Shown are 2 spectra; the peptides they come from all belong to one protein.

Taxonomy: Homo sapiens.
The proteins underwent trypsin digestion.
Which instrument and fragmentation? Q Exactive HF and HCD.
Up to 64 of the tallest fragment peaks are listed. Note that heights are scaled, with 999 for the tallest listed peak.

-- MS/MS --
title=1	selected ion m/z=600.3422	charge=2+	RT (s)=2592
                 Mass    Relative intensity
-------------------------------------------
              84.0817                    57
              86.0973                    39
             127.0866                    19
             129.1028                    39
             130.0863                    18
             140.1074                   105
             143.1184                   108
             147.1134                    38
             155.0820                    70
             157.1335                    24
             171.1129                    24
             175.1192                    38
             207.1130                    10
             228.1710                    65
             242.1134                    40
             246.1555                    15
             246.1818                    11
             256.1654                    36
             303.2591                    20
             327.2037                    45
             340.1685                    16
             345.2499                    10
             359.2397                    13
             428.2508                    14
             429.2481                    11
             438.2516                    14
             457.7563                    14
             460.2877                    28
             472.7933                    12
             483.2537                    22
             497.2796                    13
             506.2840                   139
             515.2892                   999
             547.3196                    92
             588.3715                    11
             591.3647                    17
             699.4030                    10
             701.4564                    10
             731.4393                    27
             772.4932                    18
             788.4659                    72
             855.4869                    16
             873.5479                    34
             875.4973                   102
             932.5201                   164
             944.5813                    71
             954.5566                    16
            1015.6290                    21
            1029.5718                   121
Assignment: GLPGSGK(+56.03)STLAR
ID confidence: strong
What each peak is: y10 2+ = 515.2892; y9 = 932.5201; y10-H2O 2+ = 506.2840; y10 = 1029.5718; a2 = 143.1184; y8 = 875.4973; y5 = 547.3196; y7 = 788.4659; PG internal = 155.0820; PGS internal = 242.1134; L/I immonium = 86.0973; y1 = 175.1192; y4 = 460.2877; y6 = 731.4393; b2 = 171.1129; PGSGK(+56.03) internal = 483.2537; PG-CO internal = 127.0866; y2 = 246.1555; y9-H2O 2+ = 457.7563; y8 2+ = 438.2516; y3 = 359.2397; y8-H2O 2+ = 429.2481

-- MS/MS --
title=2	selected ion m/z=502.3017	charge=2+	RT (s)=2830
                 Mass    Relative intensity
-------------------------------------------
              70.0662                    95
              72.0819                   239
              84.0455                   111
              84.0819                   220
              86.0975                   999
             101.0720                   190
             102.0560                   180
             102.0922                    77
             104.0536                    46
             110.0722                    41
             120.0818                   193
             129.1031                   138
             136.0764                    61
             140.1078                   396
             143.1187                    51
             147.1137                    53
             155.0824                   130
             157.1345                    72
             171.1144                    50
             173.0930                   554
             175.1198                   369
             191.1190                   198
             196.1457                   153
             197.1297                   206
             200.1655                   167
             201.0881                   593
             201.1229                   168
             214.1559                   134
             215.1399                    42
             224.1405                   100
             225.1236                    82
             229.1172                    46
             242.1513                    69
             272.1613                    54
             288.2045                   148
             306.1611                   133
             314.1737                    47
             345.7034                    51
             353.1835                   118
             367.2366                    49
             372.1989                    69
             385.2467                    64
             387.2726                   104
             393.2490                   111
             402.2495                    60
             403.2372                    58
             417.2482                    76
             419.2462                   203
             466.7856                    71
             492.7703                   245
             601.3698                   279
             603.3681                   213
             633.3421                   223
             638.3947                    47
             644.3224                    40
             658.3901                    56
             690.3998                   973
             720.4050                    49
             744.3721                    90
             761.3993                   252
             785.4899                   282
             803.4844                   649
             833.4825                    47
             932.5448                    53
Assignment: AFK(+56.03)K(+56.03)ELR
ID confidence: strong
What each peak is: L/I immonium = 86.0975; y1 = 175.1198; y5 = 785.4899; y4 = 601.3698; a2 = 191.1190; F immonium = 120.0818; E immonium = 102.0560; y2 = 288.2045; y5 2+ = 393.2490; E-H2O immonium = 84.0455; y3 = 417.2482; y6 2+ = 466.7856; b3 = 403.2372

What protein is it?
2',3'-cyclic-nucleotide 3'-phosphodiesterase (CNP, P09543).

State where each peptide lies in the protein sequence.
GLPGSGKSTLAR (57-68), AFKKELR (218-224).

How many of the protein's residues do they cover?
Out of 421 residues, 19; that is 5%.